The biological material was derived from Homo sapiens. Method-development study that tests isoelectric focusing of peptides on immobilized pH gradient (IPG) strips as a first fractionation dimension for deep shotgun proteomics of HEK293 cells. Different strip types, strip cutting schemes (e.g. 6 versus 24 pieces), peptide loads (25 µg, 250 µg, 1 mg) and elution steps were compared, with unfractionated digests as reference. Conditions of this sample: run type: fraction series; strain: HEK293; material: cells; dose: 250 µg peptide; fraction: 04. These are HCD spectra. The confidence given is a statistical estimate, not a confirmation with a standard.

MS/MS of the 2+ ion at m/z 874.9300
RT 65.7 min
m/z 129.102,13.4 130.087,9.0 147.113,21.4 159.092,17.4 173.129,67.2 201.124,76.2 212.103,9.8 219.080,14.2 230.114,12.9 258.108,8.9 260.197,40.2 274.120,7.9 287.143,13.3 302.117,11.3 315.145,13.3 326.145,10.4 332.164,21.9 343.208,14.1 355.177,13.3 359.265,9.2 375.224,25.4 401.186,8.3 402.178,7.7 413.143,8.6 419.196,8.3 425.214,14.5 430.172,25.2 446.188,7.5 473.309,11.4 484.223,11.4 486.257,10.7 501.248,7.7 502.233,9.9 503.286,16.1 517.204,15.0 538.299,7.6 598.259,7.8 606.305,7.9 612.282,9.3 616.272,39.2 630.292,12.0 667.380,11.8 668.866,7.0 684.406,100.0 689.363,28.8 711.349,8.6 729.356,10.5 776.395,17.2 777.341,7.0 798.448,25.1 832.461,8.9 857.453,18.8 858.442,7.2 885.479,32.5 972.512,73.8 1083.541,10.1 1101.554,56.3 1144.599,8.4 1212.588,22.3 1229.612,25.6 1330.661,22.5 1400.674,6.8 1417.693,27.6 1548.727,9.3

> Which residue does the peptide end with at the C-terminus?
K = lysine.

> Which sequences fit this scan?
SIMSTQESSNPNNVLK, very strong

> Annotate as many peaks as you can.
{"y6": 684.406, "b2": 201.124, "y9": 972.512, "a2": 173.129, "y10": 1101.554, "y2": 260.197, "y8": 885.479, "y13": 1417.693, "y11": 1229.612, "y7": 798.448, "y12": 1330.661, "y11-NH3": 1212.588, "b3": 332.164, "y1": 147.113, "int PNNV": 425.214, "int MS": 219.080, "y1-H2O": 129.102, "int TQ": 230.114, "b6-H2O": 630.292, "y6-NH3": 667.380, "y4": 473.309, "int NPN": 326.145, "y10-H2O": 1083.541, "b5-H2O": 502.233, "int NP": 212.103, "y14": 1548.727, "y3": 359.265, "y1-NH3": 130.087, "int QE": 258.108, "b4": 419.196, "b4-H2O": 401.186, "y11-H2O^2+": 606.305, "int PNNVL": 538.299, "int STQE": 446.188, "b7": 777.341, "y13-NH3": 1400.674}

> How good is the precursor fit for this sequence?
The calculated m/z comes out at 874.9278, for an error of +2.5 ppm.

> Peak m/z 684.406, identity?
That's y6 at m/z 684.406, in other words the last 6 residues (PNNVLK), charge 1+.

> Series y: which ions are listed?
y1, y2, y3, y4, y6, y7, y8, y9, y10, y11, y12, y13 and y14.

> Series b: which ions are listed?
b2, b3, b4 and b7.